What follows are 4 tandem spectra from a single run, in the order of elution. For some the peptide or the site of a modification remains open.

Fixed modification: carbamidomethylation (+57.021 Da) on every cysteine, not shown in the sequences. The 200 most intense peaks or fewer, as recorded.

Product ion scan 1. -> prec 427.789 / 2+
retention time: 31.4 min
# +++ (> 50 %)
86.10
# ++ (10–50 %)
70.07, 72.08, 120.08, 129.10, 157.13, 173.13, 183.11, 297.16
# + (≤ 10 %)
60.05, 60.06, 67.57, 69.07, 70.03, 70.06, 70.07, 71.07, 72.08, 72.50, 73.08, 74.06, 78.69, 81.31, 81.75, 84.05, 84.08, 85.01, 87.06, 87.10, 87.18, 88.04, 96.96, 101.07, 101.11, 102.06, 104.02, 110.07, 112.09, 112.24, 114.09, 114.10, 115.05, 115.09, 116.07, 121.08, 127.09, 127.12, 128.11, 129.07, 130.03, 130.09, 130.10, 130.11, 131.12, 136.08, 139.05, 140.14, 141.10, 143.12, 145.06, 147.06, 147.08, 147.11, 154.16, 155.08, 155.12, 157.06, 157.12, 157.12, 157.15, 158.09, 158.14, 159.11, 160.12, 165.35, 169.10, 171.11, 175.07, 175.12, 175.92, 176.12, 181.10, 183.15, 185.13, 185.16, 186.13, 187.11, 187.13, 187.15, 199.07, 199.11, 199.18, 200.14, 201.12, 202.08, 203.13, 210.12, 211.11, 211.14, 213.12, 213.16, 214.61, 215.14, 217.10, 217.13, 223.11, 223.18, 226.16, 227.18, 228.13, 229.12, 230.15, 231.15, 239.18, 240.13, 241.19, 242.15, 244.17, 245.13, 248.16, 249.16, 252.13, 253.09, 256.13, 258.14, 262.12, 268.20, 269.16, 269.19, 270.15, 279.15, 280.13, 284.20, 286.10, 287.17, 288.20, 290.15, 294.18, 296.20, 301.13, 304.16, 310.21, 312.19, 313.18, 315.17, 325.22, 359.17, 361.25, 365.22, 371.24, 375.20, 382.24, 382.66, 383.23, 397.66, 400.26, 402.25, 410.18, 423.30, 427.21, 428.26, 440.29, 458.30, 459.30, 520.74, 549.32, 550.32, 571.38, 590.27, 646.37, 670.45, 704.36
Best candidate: VALIPLTK
Confidence: 85%
Explained intensity: 52%
Peak identities:
| m/z | ion |
|---|---|
| 147.11 | y1 |
| 248.16 | y2 |
| 361.25 | y3 |
| 458.30 | y4 |
| 571.38 | y5 |
| 171.11 | b2 |
| 284.20 | b3 |
| 129.10 | y1-H2O |
| 130.09 | y1-NH3 |
| 230.15 | y2-H2O |
| 440.29 | y4-H2O |
| 143.12 | a2 |
| 157.13 | AL-CO internal |
| 183.15 | IP-CO internal |
| 185.13 | AL internal |
| 187.15 | LT-CO internal |
| 199.18 | LI-CO internal |
| 211.14 | IP internal |
| 215.14 | LT internal |
| 227.18 | LI internal |
| 294.18 | PLT-H2O internal |
| 312.19 | PLT internal |
| 70.07 | immonium P |
| 72.08 | immonium V |
| 74.06 | immonium T |
| 84.08 | immonium K-NH3 |
| 86.10 | immonium L/I |
| 101.11 | immonium K |
| 71.07 | immonium P 13C |
| 73.08 | immonium V 13C |
| 87.10 | immonium L/I 13C |
| 158.14 | AL-CO internal 13C |
| 231.15 | y2-H2O 13C |
| 249.16 | y2 13C |
| 459.30 | y4 13C |

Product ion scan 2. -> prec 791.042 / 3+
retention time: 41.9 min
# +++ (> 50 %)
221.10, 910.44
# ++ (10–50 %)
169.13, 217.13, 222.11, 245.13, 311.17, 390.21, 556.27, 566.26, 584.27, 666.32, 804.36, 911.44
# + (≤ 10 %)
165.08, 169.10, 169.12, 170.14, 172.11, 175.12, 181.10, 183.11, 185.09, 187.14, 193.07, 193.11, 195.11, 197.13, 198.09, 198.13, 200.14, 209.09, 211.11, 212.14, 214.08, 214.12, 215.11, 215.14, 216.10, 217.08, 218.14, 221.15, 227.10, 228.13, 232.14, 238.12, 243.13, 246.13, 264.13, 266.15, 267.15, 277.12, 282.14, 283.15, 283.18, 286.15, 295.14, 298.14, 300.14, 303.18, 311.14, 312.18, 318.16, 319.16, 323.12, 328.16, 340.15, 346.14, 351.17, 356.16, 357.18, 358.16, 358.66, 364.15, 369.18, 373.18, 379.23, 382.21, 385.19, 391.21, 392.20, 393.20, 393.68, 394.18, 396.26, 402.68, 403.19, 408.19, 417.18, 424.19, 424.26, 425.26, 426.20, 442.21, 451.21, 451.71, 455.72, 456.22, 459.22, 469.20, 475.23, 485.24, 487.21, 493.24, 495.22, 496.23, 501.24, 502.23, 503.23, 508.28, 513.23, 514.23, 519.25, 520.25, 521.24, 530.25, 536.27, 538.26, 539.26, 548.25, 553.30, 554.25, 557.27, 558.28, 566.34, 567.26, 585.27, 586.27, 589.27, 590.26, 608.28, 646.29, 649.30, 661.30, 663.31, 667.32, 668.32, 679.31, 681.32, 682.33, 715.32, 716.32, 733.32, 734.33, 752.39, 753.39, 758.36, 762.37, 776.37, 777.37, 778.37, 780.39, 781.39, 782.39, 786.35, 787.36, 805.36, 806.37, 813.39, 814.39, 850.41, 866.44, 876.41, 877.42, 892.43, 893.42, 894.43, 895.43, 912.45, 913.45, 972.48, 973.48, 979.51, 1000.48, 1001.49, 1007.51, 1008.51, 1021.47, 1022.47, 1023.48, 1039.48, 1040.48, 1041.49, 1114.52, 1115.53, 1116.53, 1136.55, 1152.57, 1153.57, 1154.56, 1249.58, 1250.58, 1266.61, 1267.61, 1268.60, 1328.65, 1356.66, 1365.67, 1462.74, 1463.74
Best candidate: none found

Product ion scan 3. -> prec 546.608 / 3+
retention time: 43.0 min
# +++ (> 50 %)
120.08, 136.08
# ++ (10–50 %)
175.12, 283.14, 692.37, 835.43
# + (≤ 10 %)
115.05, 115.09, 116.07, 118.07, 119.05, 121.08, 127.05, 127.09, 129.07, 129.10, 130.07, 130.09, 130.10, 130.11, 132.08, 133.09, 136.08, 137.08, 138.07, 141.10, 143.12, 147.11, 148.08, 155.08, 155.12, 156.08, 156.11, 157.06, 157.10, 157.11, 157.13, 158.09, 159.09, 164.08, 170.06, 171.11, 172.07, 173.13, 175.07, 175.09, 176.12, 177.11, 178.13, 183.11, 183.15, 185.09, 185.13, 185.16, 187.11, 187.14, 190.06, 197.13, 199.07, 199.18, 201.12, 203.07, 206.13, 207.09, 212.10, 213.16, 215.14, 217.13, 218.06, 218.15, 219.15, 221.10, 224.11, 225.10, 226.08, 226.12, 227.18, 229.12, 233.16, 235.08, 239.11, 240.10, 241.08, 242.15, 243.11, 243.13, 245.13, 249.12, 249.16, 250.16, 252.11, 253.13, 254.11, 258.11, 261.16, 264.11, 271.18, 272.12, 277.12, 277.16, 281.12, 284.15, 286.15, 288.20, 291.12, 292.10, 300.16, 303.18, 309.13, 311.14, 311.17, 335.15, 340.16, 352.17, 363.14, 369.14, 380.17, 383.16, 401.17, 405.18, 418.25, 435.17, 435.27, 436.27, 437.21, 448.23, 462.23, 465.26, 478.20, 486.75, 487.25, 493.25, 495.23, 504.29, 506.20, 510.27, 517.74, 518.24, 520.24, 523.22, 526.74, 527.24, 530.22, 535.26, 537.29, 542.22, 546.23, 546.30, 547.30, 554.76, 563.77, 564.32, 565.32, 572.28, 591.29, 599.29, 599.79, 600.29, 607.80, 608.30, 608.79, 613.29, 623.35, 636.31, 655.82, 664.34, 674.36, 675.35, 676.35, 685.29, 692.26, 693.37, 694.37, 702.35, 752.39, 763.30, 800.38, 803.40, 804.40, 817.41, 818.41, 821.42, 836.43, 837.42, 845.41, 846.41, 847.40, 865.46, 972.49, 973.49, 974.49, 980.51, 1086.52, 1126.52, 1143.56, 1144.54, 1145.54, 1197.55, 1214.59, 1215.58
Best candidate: no reliable match

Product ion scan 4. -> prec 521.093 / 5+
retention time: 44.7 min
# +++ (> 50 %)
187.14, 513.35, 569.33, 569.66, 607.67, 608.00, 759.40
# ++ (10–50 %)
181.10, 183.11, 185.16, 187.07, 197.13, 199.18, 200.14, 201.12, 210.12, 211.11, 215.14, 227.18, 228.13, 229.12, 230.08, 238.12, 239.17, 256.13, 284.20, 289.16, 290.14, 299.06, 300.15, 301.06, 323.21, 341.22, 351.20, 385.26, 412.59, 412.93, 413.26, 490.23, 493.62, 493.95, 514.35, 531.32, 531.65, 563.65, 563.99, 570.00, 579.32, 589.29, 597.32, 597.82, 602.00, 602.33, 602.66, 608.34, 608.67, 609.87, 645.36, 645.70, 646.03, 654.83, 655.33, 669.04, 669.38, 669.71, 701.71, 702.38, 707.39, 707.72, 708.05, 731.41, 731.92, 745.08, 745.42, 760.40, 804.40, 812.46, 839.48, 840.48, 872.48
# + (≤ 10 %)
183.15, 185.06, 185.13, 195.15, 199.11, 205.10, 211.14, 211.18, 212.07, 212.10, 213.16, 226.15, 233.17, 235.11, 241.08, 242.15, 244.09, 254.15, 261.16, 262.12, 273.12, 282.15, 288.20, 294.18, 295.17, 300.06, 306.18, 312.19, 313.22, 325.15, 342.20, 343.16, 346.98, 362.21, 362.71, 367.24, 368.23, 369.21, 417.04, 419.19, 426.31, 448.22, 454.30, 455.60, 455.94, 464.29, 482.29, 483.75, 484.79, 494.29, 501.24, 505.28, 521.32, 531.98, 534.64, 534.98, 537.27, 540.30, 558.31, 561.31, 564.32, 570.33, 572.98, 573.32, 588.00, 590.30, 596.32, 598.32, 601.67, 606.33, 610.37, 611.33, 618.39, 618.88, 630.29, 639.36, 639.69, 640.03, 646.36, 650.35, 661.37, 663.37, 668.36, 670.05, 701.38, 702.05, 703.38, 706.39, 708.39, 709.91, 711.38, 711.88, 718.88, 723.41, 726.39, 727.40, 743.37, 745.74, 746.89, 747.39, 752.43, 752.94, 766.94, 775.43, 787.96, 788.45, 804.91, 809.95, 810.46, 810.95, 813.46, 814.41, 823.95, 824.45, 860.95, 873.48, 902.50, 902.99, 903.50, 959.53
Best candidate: unassigned
A peptide near this m/z would explain some peaks: GIIGLVAEDR, charge 2, m/z 521.80; its peaks: b3 284.20, y2 290.14, b4 341.22, y3 419.19, b5 454.30, y4 490.23, y5 589.29, y6 702.38, y7 759.40, y8 872.48

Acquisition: Enzymatic digestion was performed using trypsin. Fragmentation technique: HCD.